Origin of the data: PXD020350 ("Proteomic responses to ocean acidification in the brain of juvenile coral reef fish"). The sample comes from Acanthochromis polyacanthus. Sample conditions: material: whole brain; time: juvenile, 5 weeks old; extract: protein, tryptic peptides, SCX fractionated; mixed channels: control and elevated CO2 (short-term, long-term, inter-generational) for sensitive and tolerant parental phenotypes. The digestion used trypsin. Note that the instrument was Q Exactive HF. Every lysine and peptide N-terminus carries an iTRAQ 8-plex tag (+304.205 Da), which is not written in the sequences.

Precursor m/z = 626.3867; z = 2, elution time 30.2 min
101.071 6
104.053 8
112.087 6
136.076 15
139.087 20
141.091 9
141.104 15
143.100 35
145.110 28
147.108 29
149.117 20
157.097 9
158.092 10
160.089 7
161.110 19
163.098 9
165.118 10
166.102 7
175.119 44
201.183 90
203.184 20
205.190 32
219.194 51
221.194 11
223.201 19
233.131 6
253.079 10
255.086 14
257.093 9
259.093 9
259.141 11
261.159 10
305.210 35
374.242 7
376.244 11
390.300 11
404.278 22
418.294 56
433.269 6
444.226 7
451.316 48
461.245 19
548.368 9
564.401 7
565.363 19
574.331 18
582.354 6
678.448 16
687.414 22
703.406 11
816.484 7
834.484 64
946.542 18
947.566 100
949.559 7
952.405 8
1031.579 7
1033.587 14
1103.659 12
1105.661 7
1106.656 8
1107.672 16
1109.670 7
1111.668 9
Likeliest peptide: LFLIGQTR - 0.99
Modifications: only the fixed ones; Molecular formula: C51[13C]7H98N15[15N]O14; Theoretical neutral mass: 1250.7654 Da; Intensity explained: 30%; Bonds covered: 5 of 7; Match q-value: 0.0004; Protein's organism: Acanthochromis polyacanthus; Order not shown by the fragments: G5-T7
Annotation:
101.071 → immonium Q
112.087 → immonium R-NH3
158.092 → y1-NH3
175.119 → y1
259.141 → y2-NH3
305.210 → tag ion
374.242 → FLI internal
390.300 → a1
418.294 → b1
444.226 → y4-NH3
461.245 → y4
565.363 → b2
574.331 → y5
678.448 → b3
687.414 → y6
816.484 → y7-H2O
834.484 → y7